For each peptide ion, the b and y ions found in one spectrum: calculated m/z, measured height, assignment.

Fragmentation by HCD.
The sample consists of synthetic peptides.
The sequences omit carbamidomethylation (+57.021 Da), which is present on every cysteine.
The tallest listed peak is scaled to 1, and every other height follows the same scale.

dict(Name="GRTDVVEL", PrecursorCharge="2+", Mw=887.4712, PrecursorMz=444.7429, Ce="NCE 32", peaks=[
    (132.102, 0.460, "y1"),
    (214.130, 0.020, "b2"),
    (261.145, 0.030, "y2"),
    (315.178, 0.010, "b3"),
    (430.204, 0.600, "b4"),
    (529.273, 1.000, "b5"),
    (628.341, 0.660, "b6"),
    (757.384, 0.470, "b7")
])

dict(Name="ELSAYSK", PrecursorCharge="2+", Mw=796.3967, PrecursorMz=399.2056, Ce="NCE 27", peaks=[
    (147.113, 0.150, "y1"),
    (234.145, 0.540, "y2"),
    (243.134, 0.040, "b2"),
    (278.142, 0.090, "y5++"),
    (334.684, 0.020, "y6++"),
    (397.208, 0.650, "y3"),
    (468.245, 0.320, "y4"),
    (555.277, 1.000, "y5"),
    (668.361, 0.040, "y6")
])

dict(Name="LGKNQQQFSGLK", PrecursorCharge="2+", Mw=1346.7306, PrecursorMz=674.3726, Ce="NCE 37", peaks=[
    (147.113, 1.000, "y1"),
    (171.113, 0.180, "b2"),
    (260.197, 0.270, "y2"),
    (299.208, 0.090, "b3"),
    (317.218, 0.570, "y3"),
    (404.250, 0.950, "y4"),
    (413.251, 0.330, "b4"),
    (541.309, 0.130, "b5"),
    (551.319, 0.700, "y5"),
    (589.320, 0.160, "y10++"),
    (617.831, 0.200, "y11++"),
    (669.368, 0.110, "b6"),
    (679.377, 0.420, "y6"),
    (807.436, 0.470, "y7"),
    (935.495, 0.390, "y8"),
    (1049.537, 0.800, "y9"),
    (1088.548, 0.090, "b10"),
    (1234.654, 0.070, "y11")
])

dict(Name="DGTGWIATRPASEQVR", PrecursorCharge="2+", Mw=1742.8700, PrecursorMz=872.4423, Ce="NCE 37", peaks=[
    (175.119, 0.309, "y1"),
    (274.187, 0.055, "y2"),
    (331.125, 0.073, "b4"),
    (402.246, 0.127, "y3"),
    (471.759, 0.018, "y8++"),
    (517.204, 0.127, "b5"),
    (522.283, 0.018, "y9++"),
    (557.802, 0.036, "y10++"),
    (614.344, 0.055, "y11++"),
    (618.321, 0.018, "y5"),
    (630.288, 0.036, "b6"),
    (689.358, 0.018, "y6"),
    (707.383, 0.036, "y12++"),
    (735.894, 0.036, "y13++"),
    (786.410, 0.418, "y7"),
    (814.929, 1.000, "y15++"),
    (958.474, 0.055, "b9"),
    (1342.639, 0.073, "b13"),
    (1470.697, 0.036, "b14"),
    (1569.766, 0.018, "b15")
])

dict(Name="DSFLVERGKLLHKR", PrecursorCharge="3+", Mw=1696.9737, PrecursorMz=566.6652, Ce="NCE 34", peaks=[
    (175.119, 0.470, "y1"),
    (203.066, 0.160, "b2"),
    (220.640, 0.050, "y3++"),
    (277.182, 0.040, "y4++"),
    (303.214, 0.050, "y2"),
    (333.724, 0.060, "y5++"),
    (350.135, 0.110, "b3"),
    (440.273, 0.140, "y3"),
    (463.219, 0.040, "b4"),
    (504.333, 0.120, "y8++"),
    (553.357, 0.140, "y4"),
    (568.854, 0.290, "y9++"),
    (573.319, 0.050, "b10++"),
    (618.388, 0.910, "y10++"),
    (666.441, 0.180, "y5"),
    (674.930, 1.000, "y11++"),
    (698.391, 0.020, "b12++"),
    (748.465, 0.440, "y12++"),
    (762.438, 0.010, "b13++"),
    (791.981, 0.030, "y13++"),
    (851.557, 0.030, "y7"),
    (904.452, 0.020, "b8")
])

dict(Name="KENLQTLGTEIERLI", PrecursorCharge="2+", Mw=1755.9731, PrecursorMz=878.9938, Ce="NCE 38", peaks=[
    (132.102, 0.010, "y1"),
    (245.186, 0.040, "y2"),
    (258.145, 0.190, "b2"),
    (372.188, 0.200, "b3"),
    (401.287, 0.370, "y3"),
    (485.272, 0.180, "b4"),
    (530.330, 0.190, "y4"),
    (613.330, 0.090, "b5"),
    (643.414, 0.290, "y5"),
    (714.378, 0.040, "b6"),
    (756.904, 0.030, "b13++"),
    (772.456, 0.120, "y6"),
    (827.462, 0.060, "b7"),
    (873.504, 0.180, "y7"),
    (930.525, 1.000, "y8"),
    (1043.609, 0.570, "y9"),
    (1114.574, 0.030, "b10"),
    (1144.657, 0.850, "y10"),
    (1272.716, 0.520, "y11"),
    (1385.800, 0.170, "y12"),
    (1499.843, 0.090, "y13")
])

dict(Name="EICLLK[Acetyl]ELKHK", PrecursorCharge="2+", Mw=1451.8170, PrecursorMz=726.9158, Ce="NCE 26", peaks=[
    (147.113, 0.290, "y1"),
    (284.172, 0.500, "y2"),
    (403.165, 0.140, "b3"),
    (412.267, 0.140, "y3"),
    (516.249, 0.270, "b4"),
    (525.351, 0.110, "y4"),
    (605.852, 1.000, "y9++"),
    (653.863, 0.160, "b10++"),
    (654.393, 0.170, "y5"),
    (662.394, 0.360, "y10++"),
    (824.499, 0.600, "y6"),
    (928.481, 0.110, "b7"),
    (937.583, 0.500, "y7"),
    (1041.565, 0.160, "b8"),
    (1050.667, 0.280, "y8"),
    (1210.698, 0.480, "y9")
])

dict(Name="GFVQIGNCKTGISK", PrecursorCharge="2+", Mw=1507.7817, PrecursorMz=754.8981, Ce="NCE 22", peaks=[
    (147.113, 0.080, "y1"),
    (205.097, 0.190, "b2"),
    (234.145, 0.380, "y2"),
    (304.166, 0.290, "b3"),
    (347.229, 0.030, "y3"),
    (404.250, 0.110, "y4"),
    (432.224, 0.310, "b4"),
    (505.298, 0.150, "y5"),
    (539.290, 0.060, "y10++"),
    (545.308, 0.300, "b5"),
    (602.330, 0.050, "b6"),
    (603.319, 0.440, "y11++"),
    (633.393, 0.050, "y6"),
    (638.329, 0.020, "b12++"),
    (652.853, 0.570, "y12++"),
    (681.845, 0.050, "b13++"),
    (716.373, 0.030, "b7"),
    (726.387, 0.080, "y13++"),
    (793.424, 0.090, "y7"),
    (876.403, 0.030, "b8"),
    (907.467, 0.140, "y8"),
    (964.488, 1.000, "y9"),
    (1004.498, 0.060, "b9"),
    (1077.572, 0.470, "y10"),
    (1105.546, 0.050, "b10"),
    (1162.567, 0.030, "b11"),
    (1205.631, 0.200, "y11"),
    (1275.651, 0.230, "b12"),
    (1362.683, 0.050, "b13")
])

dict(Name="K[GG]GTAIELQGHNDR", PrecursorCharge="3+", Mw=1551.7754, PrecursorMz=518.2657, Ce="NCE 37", peaks=[
    (175.119, 0.260, "y1"),
    (271.128, 0.120, "y4++"),
    (290.146, 0.060, "y2"),
    (299.638, 0.090, "y5++"),
    (300.167, 0.060, "b2"),
    (363.668, 0.040, "y6++"),
    (401.214, 0.040, "b3"),
    (404.189, 0.220, "y3"),
    (420.210, 0.080, "y7++"),
    (472.251, 0.160, "b4"),
    (484.731, 0.060, "y8++"),
    (541.248, 0.230, "y4"),
    (576.791, 0.050, "y10++"),
    (585.336, 0.170, "b5"),
    (598.269, 1.000, "y5"),
    (627.315, 0.030, "y11++"),
    (655.826, 0.080, "y12++"),
    (714.378, 0.180, "b6"),
    (726.328, 0.510, "y6"),
    (827.462, 0.020, "b7"),
    (839.412, 0.350, "y7"),
    (968.454, 0.340, "y8"),
    (1081.538, 0.080, "y9"),
    (1152.576, 0.050, "y10"),
    (1310.645, 0.030, "y12")
])

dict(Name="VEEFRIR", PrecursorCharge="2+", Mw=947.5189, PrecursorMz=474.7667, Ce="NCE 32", peaks=[
    (175.119, 1.000, "y1"),
    (229.118, 0.250, "b2"),
    (288.203, 0.100, "y2"),
    (296.190, 0.650, "y4++"),
    (358.161, 0.140, "b3"),
    (360.711, 0.180, "y5++"),
    (444.304, 0.100, "y3"),
    (591.373, 0.180, "y4"),
    (720.415, 0.220, "y5"),
    (774.414, 0.330, "b6"),
    (849.458, 0.350, "y6")
])

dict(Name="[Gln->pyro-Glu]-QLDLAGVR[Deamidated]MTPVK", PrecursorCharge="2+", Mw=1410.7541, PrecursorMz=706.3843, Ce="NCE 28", peaks=[
    (147.113, 0.070, "y1"),
    (340.150, 0.230, "b3"),
    (343.234, 0.340, "y3"),
    (444.282, 0.210, "y4"),
    (453.234, 0.600, "b4"),
    (524.271, 0.390, "b5"),
    (575.322, 0.210, "y5"),
    (581.293, 0.370, "b6"),
    (680.361, 0.130, "b7"),
    (732.407, 0.390, "y6"),
    (831.476, 0.130, "y7"),
    (888.497, 1.000, "y8"),
    (959.534, 0.450, "y9")
])

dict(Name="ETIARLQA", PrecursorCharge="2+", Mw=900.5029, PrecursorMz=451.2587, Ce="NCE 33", peaks=[
    (218.114, 0.030, "y2"),
    (231.098, 0.080, "b2"),
    (331.198, 0.020, "y3"),
    (336.214, 0.020, "y6++"),
    (487.299, 0.280, "y4"),
    (558.336, 1.000, "y5"),
    (571.320, 0.030, "b5"),
    (671.420, 0.670, "y6"),
    (772.468, 0.090, "y7")
])

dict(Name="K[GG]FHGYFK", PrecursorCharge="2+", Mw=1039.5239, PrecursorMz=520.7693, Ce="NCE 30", peaks=[
    (147.113, 0.650, "y1"),
    (294.181, 0.450, "y2"),
    (326.166, 0.060, "y5++"),
    (374.182, 0.070, "b5++"),
    (390.214, 0.270, "b2"),
    (399.700, 0.030, "y6++"),
    (447.716, 0.060, "b6++"),
    (457.245, 0.170, "y3"),
    (514.266, 0.770, "y4"),
    (527.273, 0.320, "b3"),
    (584.294, 0.080, "b4"),
    (651.325, 1.000, "y5"),
    (747.357, 0.440, "b5"),
    (798.393, 0.380, "y6"),
    (894.426, 0.530, "b6")
])